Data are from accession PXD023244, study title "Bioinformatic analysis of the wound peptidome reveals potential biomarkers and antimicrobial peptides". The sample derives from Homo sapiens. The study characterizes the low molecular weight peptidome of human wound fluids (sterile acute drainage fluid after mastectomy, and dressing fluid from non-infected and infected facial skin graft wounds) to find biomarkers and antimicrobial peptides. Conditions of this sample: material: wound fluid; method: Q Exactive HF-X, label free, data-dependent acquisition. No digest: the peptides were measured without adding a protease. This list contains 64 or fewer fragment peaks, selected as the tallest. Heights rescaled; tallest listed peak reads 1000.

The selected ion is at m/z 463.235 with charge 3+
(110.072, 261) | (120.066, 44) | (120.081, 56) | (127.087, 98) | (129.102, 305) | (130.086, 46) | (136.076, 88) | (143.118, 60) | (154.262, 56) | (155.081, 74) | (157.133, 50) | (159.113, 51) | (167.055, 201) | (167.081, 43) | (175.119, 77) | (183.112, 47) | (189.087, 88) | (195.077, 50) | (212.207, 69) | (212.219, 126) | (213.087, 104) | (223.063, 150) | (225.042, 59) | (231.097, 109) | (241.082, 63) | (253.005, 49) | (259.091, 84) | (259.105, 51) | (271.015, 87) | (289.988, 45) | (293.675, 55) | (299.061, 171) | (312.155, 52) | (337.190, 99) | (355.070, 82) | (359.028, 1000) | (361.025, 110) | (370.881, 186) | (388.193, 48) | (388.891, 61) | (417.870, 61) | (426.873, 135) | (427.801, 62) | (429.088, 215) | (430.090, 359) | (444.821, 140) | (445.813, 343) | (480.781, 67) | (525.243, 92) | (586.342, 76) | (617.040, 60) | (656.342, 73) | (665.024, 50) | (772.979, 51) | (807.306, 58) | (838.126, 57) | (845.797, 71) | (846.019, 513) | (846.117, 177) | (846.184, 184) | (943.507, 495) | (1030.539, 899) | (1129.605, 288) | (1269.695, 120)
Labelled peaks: 175.119 y1, 586.342 y5, 293.675 y5++, 337.190 y6++, 943.507 y9, 1030.539 y10, 1129.605 y11, 259.091 b2, 656.342 y6-NH3, 241.082 b2-H2O, 231.097 a2, 259.105 SGN internal
Suggested sequence: EEVSGNVSPGTRR
Posterior probability: 99%
Molecular formula: C55H94N20O22
Monoisotopic mass: 1386.6852 Da
From protein: Fibrinogen alpha chain (FGA, P02671)
Organism: Homo sapiens
Stretches of unproven order: G5-V7, P9-R12